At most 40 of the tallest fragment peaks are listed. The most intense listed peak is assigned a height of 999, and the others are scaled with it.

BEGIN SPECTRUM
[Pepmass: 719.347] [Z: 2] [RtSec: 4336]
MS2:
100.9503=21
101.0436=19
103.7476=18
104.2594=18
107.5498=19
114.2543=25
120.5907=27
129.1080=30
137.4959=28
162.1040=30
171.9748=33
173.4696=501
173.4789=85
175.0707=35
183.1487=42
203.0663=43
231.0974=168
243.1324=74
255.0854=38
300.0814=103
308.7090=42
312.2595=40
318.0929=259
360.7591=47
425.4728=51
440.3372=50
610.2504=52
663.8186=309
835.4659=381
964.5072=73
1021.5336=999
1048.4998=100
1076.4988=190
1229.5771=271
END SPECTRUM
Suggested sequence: DSDVGEFRAVTEL, probability 99%
Molecular formula: C61H96N16O24
Intensity explained: 57%
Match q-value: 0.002
Ions assigned: y7 at 835.4659 | y8 at 964.5072 | y9 at 1021.5336 | b2 at 203.0663 | b3 at 318.0929 | b10 at 1076.4988 | y2-H2O at 243.1324 | b3-H2O at 300.0814 | a2 at 175.0707 | a10 at 1048.4998 | int. TE at 231.0974

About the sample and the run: Sample: Homo sapiens. Cells lysed, HLA-DQ purified with anti-DQ antibody (SPV-L3), peptides eluted with acetic acid, RP-HPLC fractionated, concatenated fractions analysed by nanoLC on Orbitrap Fusion, data-dependent acquisition. The sample: material: B lymphoblastoid cells (EBV-transformed), HLA-DQ8 immunopurified peptides; extract: anti-HLA-DQ immunoaffinity, acid elution. Was there a digestion step? No, the peptides were measured without protease treatment. Instrument = Orbitrap Fusion.